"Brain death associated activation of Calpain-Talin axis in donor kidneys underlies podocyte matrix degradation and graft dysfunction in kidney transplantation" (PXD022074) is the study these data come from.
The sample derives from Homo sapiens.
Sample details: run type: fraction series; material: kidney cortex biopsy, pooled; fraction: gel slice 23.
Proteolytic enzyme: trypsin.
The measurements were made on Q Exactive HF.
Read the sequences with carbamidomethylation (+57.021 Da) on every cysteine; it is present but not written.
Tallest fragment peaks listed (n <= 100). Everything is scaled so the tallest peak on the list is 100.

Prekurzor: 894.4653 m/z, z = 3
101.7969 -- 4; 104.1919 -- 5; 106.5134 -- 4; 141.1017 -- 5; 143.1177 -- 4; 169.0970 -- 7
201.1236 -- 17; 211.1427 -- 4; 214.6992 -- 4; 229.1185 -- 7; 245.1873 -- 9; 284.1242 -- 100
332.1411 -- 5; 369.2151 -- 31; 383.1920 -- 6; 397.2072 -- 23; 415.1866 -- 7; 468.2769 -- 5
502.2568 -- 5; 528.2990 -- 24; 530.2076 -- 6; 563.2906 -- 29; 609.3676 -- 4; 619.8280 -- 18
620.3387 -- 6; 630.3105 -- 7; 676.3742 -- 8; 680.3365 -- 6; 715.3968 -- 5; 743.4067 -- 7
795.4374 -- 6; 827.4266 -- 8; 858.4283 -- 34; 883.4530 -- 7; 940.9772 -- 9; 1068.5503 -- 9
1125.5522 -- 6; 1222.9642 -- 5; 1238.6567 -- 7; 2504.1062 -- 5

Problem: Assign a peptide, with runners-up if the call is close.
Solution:
#1 GHHVAQLDPLGILDADLDSSVPADII - almost certain

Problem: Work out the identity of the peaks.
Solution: 245.19 [y2] | 284.12 [int PAD] | 332.14 [b3] | 383.19 [int DPLG] | 397.21 [int PADI] | 502.26 [b5] | 528.30 [y5] | 563.29 [b11^2+] | 609.37 [y6-18] | 619.83 [b12^2+] | 630.31 [b6] | 676.37 [b13^2+] | 715.40 [a7] | 743.41 [b7] | 858.43 [b8] | 883.45 [b17^2+] | 940.98 [b18^2+] | 1068.55 [b10] | 1125.55 [b11] | 1238.66 [b12]

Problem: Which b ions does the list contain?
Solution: b3, b5, b6, b7, b8, b10, b11, b12, b13, b17 and b18.

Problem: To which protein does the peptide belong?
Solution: 2-oxoglutarate dehydrogenase complex component E1 (OGDH, Q02218), residues 141 to 166.

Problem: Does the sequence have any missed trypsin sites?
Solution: Zero.

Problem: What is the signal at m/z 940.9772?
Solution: m/z 940.9772, ion b18^2+, the first 18 residues (GHHVAQLDPLGILDADLD), charge 2+.